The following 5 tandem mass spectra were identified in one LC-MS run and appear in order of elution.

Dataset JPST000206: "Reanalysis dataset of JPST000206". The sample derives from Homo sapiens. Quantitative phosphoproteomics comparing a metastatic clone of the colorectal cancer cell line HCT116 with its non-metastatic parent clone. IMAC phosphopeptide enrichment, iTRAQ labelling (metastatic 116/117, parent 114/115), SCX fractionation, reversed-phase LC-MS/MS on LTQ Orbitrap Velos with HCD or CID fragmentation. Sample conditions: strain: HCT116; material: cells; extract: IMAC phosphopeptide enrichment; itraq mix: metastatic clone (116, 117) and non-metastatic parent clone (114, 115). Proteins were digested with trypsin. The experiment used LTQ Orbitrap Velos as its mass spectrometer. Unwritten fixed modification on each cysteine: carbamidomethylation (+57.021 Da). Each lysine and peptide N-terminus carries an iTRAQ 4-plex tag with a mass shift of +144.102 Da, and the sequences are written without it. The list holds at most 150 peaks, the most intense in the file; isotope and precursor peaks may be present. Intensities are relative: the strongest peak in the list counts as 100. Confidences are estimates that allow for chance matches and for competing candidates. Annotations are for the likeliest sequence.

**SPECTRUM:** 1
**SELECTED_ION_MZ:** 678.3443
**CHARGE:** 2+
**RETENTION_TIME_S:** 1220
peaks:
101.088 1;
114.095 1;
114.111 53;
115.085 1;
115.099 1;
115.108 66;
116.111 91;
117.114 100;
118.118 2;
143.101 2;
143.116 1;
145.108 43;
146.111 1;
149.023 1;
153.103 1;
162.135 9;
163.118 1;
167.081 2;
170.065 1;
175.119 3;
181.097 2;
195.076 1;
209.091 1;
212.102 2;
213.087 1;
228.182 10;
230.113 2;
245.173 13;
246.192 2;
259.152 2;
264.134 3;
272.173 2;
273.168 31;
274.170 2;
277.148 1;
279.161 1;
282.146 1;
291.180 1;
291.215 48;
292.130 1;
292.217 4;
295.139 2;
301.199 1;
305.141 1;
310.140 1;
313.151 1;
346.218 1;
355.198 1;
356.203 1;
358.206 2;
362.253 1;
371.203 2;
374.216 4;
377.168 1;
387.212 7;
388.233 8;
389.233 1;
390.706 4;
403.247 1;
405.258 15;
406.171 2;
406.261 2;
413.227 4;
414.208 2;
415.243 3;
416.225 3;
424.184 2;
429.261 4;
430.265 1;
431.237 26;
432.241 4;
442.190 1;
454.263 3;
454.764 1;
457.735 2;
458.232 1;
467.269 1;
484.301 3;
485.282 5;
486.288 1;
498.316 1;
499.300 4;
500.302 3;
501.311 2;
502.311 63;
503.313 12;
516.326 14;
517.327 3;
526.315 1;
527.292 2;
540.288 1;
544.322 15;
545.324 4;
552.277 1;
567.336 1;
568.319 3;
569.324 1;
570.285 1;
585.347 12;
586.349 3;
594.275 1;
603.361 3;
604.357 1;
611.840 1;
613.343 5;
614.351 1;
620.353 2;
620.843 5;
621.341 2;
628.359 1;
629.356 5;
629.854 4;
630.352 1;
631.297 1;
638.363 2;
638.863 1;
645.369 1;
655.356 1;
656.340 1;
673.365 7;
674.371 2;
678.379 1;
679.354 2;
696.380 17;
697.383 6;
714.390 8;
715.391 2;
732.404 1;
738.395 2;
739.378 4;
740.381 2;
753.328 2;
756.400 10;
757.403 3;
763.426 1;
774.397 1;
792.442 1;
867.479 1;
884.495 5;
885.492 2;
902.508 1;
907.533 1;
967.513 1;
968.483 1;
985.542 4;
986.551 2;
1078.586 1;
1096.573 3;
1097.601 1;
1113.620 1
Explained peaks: reporter ion = 114.111, reporter ion = 115.108, reporter ion = 116.111, reporter ion = 117.114, reporter ion isotope = 118.118, intact tag = 145.108, intact tag isotope = 146.111, PN internal = 212.102, a1 = 245.173, b1 = 273.168, b1 isotope = 274.170, y1 = 291.215, y1 isotope = 292.217, a2 = 346.218, b2 = 374.216, y2-NH3 = 388.233, y2 = 405.258, y2 isotope = 406.261, b3-H2O = 413.227, b3-NH3 = 414.208, b3 = 431.237, b3 isotope = 432.241, y3-H2O = 484.301, y3-NH3 = 485.282, y3-NH3 isotope = 486.288, y3 = 502.311, y3 isotope = 503.313, a4 = 516.326, a4 isotope = 517.327, b4-H2O = 526.315, b4-NH3 = 527.292, b4 = 544.322, b4 isotope = 545.324, y4-H3PO4 = 585.347, y4-H3PO4 isotope = 586.349, parent-H3PO4++ = 629.356, parent-H3PO4++ isotope = 629.854, parent-H3PO4++ 2nd isotope = 630.352, a5 = 645.369, b5-H2O = 655.356, b5-NH3 = 656.340, b5 = 673.365, b5 isotope = 674.371, y5-H3PO4 = 714.390, y5-H3PO4 isotope = 715.391, b6-H3PO4 = 756.400, b6-H3PO4 isotope = 757.403, y7-H3PO4 = 884.495, y7-H3PO4 isotope = 885.492, y8-H3PO4 = 985.542, y8-H3PO4 isotope = 986.551
Candidates, best first:
1. QTGIET(ph)PNK 0.99
Molecular formula: C49[13C]6H95N14[15N]2O21P; Calculated mass: 1354.6737 Da; Precursor error: +0.2 ppm; Matched intensity: 78%; Bond coverage: 8 of 8; Taxon: Homo sapiens

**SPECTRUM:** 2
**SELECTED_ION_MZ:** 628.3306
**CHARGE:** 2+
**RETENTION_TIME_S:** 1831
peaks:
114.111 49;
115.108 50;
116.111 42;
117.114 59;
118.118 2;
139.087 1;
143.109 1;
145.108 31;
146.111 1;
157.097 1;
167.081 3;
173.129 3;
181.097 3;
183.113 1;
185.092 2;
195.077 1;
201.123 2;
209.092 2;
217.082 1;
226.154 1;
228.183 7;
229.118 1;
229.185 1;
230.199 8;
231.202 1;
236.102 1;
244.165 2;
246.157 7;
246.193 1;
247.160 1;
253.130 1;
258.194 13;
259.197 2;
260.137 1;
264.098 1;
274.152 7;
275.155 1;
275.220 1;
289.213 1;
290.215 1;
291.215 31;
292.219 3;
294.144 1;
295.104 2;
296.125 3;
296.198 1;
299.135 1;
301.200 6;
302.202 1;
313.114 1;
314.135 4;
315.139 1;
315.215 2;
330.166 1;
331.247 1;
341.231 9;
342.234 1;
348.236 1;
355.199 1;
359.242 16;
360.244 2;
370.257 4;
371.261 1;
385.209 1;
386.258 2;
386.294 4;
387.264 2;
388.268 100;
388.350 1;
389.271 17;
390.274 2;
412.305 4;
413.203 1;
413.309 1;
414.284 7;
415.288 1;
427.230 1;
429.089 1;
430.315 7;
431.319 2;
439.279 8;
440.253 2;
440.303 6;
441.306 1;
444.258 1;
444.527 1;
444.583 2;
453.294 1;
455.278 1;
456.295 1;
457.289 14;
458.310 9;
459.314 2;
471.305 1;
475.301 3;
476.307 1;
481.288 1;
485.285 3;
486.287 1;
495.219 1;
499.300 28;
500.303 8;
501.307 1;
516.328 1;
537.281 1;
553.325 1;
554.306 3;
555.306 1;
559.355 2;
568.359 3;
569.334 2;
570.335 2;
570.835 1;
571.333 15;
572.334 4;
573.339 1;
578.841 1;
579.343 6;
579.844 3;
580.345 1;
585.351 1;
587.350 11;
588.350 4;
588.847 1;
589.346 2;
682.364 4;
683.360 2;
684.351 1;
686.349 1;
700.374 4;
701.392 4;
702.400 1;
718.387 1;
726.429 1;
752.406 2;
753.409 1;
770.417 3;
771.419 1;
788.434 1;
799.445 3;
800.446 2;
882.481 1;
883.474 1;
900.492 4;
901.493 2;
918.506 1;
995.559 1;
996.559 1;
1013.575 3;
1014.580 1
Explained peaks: reporter ion = 114.111, reporter ion = 115.108, reporter ion = 116.111, reporter ion = 117.114, reporter ion isotope = 118.118, intact tag = 145.108, intact tag isotope = 146.111, TV-CO internal = 173.129, TV-H2O internal = 183.113, TV internal = 201.123, VE internal = 229.118, a1 = 230.199, a1 isotope = 231.202, b1 = 258.194, b1 isotope = 259.197, y1 = 291.215, y1 isotope = 292.219, TVE internal = 330.166, a2 = 331.247, b2-H2O = 341.231, b2-H2O isotope = 342.234, b2 = 359.242, b2 isotope = 360.244, y2-H2O = 370.257, y2-H2O isotope = 371.261, y2 = 388.268, y2 isotope = 389.271, y2 2nd isotope = 390.274, a3 = 430.315, a3 isotope = 431.319, b3-H2O = 440.303, b3-H2O isotope = 441.306, y3-H3PO4 = 457.289, b3 = 458.310, b3 isotope = 459.314, a4 = 559.355, y4-H3PO4 = 571.333, y4-H3PO4 isotope = 572.334, y4-H3PO4 2nd isotope = 573.339, parent-H3PO4++ = 579.343, parent-H3PO4++ isotope = 579.844, parent-H3PO4++ 2nd isotope = 580.345, b4 = 587.350, b4 isotope = 588.350, y5-H3PO4 = 700.374, b5 = 701.392, b5 isotope = 702.400, b6-H3PO4 = 770.417, b6-H3PO4 isotope = 771.419, y6-H3PO4 = 799.445, y6-H3PO4 isotope = 800.446, y7-H3PO4 = 900.492, y7-H3PO4 isotope = 901.493
Candidates, best first:
1. LTVENS(ph)PK 0.99
Molecular formula: C46[13C]6H91N12[15N]2O19P; Calculated mass: 1254.6465 Da; Precursor error: +0.2 ppm; Matched intensity: 74%; Bond coverage: 7 of 7; Taxon: Homo sapiens

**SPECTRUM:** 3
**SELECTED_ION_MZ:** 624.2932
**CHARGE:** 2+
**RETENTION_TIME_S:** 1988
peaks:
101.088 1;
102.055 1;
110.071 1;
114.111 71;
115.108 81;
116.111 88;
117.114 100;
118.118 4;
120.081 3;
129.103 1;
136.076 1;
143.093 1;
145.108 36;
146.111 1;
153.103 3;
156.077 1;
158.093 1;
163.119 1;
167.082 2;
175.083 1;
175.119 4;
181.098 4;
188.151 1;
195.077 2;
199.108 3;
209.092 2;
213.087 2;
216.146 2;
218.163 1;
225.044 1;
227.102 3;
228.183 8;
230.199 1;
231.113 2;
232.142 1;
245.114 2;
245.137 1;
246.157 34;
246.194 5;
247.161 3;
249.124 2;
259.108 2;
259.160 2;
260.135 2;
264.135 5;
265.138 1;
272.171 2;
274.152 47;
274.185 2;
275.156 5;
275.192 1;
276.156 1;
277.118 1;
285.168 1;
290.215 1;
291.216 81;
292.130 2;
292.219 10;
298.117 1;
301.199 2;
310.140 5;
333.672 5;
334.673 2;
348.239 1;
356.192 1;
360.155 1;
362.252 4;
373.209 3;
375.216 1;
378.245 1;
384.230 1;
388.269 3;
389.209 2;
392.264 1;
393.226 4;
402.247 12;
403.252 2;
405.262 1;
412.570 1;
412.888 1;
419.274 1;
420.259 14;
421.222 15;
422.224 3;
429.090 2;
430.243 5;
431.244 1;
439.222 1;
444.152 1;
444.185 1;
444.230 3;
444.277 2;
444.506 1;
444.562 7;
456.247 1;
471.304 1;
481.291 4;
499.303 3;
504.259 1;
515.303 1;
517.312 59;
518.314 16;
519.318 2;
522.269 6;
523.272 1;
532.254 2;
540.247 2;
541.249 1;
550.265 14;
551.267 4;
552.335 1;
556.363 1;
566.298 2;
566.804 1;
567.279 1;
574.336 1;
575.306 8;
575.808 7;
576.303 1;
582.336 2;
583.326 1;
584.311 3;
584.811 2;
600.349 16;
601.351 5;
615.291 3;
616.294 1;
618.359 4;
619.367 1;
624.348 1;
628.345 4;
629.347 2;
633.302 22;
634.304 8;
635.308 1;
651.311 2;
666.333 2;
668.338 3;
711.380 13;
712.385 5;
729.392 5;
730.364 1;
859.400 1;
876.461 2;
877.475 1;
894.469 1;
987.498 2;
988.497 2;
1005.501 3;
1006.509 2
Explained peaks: imm. E = 102.055, reporter ion = 114.111, reporter ion = 115.108, reporter ion = 116.111, reporter ion = 117.114, reporter ion isotope = 118.118, imm. F = 120.081, intact tag = 145.108, intact tag isotope = 146.111, PE-CO internal = 199.108, PE-H2O internal = 209.092, PE internal = 227.102, a1 = 246.157, a1 isotope = 247.161, FE-CO internal = 249.124, FE-H2O internal = 259.108, b1 = 274.152, b1 isotope = 275.156, FE internal = 277.118, y1 = 291.216, y1 isotope = 292.219, a2 = 393.226, y2-H2O = 402.247, y2-H2O isotope = 403.252, y2 = 420.259, b2 = 421.222, b2 isotope = 422.224, y3-H2O = 499.303, y3 = 517.312, y3 isotope = 518.314, y3 2nd isotope = 519.318, a3 = 522.269, a3 isotope = 523.272, b3-H2O = 532.254, b3 = 550.265, b3 isotope = 551.267, parent-H3PO4++ = 575.306, parent-H3PO4++ isotope = 575.808, y4-H3PO4 = 600.349, y4-H3PO4 isotope = 601.351, parent-H2O++ = 615.291, b4-H3PO4 = 633.302, b4-H3PO4 isotope = 634.304, b4-H3PO4 2nd isotope = 635.308, y5-H3PO4 = 729.392, b6-H3PO4 = 859.400, y6-H3PO4 = 876.461
Candidates, best first:
1. EFET(ph)PEK 0.99
Molecular formula: C47[13C]6H83N10[15N]2O20P; Calculated mass: 1246.5726 Da; Precursor error: -0.6 ppm; Matched intensity: 79%; Bond coverage: 6 of 6; Taxon: Homo sapiens

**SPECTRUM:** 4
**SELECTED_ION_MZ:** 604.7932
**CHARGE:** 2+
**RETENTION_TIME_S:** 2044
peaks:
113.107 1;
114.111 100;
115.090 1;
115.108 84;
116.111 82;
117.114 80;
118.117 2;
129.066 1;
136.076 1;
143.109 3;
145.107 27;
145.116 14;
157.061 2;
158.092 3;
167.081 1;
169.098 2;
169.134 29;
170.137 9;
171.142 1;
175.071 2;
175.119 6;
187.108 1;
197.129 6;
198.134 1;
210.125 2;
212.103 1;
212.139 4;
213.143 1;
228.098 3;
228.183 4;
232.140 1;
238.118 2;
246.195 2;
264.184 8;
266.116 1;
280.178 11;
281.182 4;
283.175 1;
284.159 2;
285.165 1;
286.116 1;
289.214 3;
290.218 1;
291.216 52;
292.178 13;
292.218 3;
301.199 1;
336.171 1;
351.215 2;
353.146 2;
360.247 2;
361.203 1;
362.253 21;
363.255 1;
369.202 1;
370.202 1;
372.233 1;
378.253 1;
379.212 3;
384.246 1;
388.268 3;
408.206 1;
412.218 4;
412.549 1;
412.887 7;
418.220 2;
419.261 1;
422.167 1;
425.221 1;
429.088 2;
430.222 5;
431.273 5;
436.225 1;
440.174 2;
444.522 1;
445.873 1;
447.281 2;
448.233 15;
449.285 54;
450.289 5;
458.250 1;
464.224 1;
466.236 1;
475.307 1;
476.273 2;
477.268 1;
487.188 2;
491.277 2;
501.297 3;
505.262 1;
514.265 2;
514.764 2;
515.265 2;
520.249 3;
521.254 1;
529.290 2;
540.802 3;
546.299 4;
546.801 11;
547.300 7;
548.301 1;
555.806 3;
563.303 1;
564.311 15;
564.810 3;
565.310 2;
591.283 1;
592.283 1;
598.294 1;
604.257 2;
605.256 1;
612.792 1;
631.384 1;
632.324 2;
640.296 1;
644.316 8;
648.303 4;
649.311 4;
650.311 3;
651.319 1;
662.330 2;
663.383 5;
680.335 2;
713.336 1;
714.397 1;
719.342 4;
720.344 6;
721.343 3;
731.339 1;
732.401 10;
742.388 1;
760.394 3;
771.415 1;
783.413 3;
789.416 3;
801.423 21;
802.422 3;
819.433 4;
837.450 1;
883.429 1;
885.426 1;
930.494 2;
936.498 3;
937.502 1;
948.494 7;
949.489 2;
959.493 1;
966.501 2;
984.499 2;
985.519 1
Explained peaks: reporter ion = 114.111, reporter ion = 115.108, reporter ion = 116.111, reporter ion = 117.114, reporter ion isotope = 118.117, a1 = 264.184, y1 = 291.216, b1 = 292.178, y1 isotope = 292.218, a2 = 351.215, b2-H2O = 361.203, y2 = 362.253, y2 isotope = 363.255, b2 = 379.212, y3-H2O = 431.273, b3-H3PO4 = 448.233, y3 = 449.285, y3 isotope = 450.289, y4-H2O = 546.299, parent-H3PO4++ = 555.806, y4 = 564.311, y4 isotope = 565.310, b5-H3PO4 = 662.330, y5 = 663.383, y6-H3PO4 = 732.401, y7-H3PO4 = 819.433
Candidates, best first:
1. FSS(ph)VDSAK 0.98
Molecular formula: C44[13C]6H82N11[15N]2O19P; Calculated mass: 1207.5730 Da; Precursor error: -0.9 ppm; Matched intensity: 61%; Bond coverage: 7 of 7; Taxon: Homo sapiens

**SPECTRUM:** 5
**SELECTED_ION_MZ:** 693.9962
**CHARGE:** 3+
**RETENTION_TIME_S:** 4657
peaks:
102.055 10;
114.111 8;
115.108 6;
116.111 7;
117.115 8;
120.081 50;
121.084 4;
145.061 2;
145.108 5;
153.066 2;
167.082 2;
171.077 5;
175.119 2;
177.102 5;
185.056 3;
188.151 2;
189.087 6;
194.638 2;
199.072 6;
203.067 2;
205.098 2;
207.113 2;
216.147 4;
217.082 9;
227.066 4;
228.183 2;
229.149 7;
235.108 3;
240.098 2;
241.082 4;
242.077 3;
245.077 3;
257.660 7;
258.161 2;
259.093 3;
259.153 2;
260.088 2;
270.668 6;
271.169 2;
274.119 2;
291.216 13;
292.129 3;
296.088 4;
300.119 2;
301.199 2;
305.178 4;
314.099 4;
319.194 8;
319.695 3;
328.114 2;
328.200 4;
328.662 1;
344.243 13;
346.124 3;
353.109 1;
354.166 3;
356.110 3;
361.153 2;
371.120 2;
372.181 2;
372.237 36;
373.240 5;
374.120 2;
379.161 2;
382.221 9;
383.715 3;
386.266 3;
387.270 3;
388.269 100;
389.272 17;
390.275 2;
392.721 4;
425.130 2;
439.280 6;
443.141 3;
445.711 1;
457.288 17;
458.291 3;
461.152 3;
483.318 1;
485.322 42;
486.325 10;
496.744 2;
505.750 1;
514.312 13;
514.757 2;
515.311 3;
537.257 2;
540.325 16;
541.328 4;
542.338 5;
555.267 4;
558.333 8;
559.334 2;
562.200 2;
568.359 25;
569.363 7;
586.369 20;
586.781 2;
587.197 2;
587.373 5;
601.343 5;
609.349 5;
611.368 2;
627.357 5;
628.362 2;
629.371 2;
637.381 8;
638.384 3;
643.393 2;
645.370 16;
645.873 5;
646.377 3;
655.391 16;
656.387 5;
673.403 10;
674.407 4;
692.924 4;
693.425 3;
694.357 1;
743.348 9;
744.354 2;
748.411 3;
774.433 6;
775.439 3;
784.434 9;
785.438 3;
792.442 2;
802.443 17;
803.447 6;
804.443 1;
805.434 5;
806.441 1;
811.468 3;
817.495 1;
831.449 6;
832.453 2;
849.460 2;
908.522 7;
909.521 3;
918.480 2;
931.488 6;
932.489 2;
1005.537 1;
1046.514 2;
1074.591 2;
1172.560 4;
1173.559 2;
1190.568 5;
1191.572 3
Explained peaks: imm. E = 102.055, reporter ion = 114.111, reporter ion = 115.108, reporter ion = 116.111, reporter ion = 117.115, imm. F = 120.081, imm. F isotope = 121.084, SG internal = 145.061, TS-H2O internal = 171.077, GF-CO internal = 177.102, DS-H2O internal = 185.056, TS internal = 189.087, y2++ = 194.638, SE-H2O internal = 199.072, DS internal = 203.067, GF internal = 205.098, FS-CO internal = 207.113, SE internal = 217.082, ED-H2O internal = 227.066, y3-H3PO4++ = 229.149, FS internal = 235.108, EE-H2O internal = 241.082, DSG-H2O internal = 242.077, ED internal = 245.077, EE internal = 259.093, b2 = 259.153, DSG internal = 260.088, SGF-H2O internal = 274.119, y1 = 291.216, SGF internal = 292.129, SEE-H2O internal = 328.114, y4++ = 328.662, a3 = 344.243, SEE internal = 346.124, EED-H2O internal = 356.110, y5++ = 372.181, b3 = 372.237, b3 isotope = 373.240, EED internal = 374.120, SGFS internal = 379.161, y2 = 388.269, y2 isotope = 389.272, y2 2nd isotope = 390.275, y6++ = 445.711, y3-H3PO4 = 457.288, y3-H3PO4 isotope = 458.291, SEED internal = 461.152, b4 = 485.322, b4 isotope = 486.325, y3-H2O = 537.257, y3 = 555.267, y4-H3PO4 = 558.333, y4-H3PO4 isotope = 559.334, b5-H2O = 568.359, b5-H2O isotope = 569.363, b5 = 586.369, b5 isotope = 587.373, y5-H3PO4 = 645.370, y5-H3PO4 isotope = 646.377, b6-H2O = 655.391, b6 = 673.403, b6 isotope = 674.407, y5 = 743.348, y5 isotope = 744.354, b7-H2O = 784.434, b7-H2O isotope = 785.438, y6-H3PO4 = 792.442, b7 = 802.443, b7 isotope = 803.447, y7-H3PO4 = 849.460, b8 = 931.488, b8 isotope = 932.489, b9 = 1046.514, b11-H2O = 1172.560, b11-H2O isotope = 1173.559, b11 = 1190.568, b11 isotope = 1191.572
Candidates, best first:
1. GGLLTSEEDSGFSTS(ph)PK 0.99
Molecular formula: C80[13C]6H139N20[15N]2O35P; Calculated mass: 2078.9653 Da; Precursor error: +0.7 ppm; Matched intensity: 71%; Bond coverage: 14 of 16; Taxon: Homo sapiens